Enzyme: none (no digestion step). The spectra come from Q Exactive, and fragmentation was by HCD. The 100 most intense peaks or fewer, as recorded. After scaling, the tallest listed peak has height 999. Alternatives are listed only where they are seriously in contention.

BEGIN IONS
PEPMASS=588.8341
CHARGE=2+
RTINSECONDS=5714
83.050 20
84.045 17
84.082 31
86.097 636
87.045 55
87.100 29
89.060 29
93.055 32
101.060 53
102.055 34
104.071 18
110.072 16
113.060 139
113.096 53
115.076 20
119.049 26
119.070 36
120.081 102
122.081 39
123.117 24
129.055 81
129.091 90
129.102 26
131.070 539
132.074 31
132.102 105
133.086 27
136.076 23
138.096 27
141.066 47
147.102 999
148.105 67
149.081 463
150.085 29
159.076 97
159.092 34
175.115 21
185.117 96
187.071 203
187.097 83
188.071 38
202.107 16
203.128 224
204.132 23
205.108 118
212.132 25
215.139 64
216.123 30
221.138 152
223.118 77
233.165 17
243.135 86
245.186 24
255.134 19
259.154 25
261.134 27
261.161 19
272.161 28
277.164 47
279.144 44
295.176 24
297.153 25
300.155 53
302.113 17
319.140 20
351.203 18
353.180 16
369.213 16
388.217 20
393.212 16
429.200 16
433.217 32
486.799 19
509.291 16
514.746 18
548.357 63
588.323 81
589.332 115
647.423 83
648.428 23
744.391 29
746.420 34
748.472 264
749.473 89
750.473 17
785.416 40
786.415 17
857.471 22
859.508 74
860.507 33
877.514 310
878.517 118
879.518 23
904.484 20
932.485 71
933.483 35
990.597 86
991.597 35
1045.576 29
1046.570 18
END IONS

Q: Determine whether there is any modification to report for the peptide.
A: Nope.

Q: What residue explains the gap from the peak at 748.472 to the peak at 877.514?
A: The residue matching the gap of 129.042 is glutamate (E), residue mass 129.043.

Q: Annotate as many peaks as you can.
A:
y(1) 132.102
y(2) 245.186
y(4) 548.357
y(5) 647.423
y(6) 748.472
y(7) 877.514
y(8) 990.597
b(2) 187.071
b(3) 300.155
b(4) 429.200
b(7) 785.416
b(7)(2+) 393.212
b(8) 932.485
b(9) 1045.576
y(7)-H2O 859.508
y(8)-H2O(2+) 486.799
a(2) 159.076
a(3) 272.161
a(8) 904.484
immonium E-H2O 84.045
immonium L/I 86.097
immonium E 102.055
immonium F 120.081
immonium L/I M+1 87.100
y(5) M+1 648.428
y(6) M+1 749.473
y(6) M+2 750.473
b(7) M+1 786.415
y(7)-H2O M+1 860.507
y(7) M+1 878.517
y(7) M+2 879.518
b(8) M+1 933.483
y(8) M+1 991.597
b(9) M+1 1046.570

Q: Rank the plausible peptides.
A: GEIETVRFLL
Match confidence: 99%
Also possible: n/a

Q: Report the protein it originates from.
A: DNA-binding protein RFXANK (RFXANK, O14593), residues 135 to 144.

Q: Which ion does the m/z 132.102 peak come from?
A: The identity of the m/z 132.102 peak is y(1): the last residue (L), charge 1+.

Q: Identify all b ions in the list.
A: b2, b3, b4, b7, b8 and b9.

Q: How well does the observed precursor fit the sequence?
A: Computed m/z 588.8348, giving -1.2 ppm error.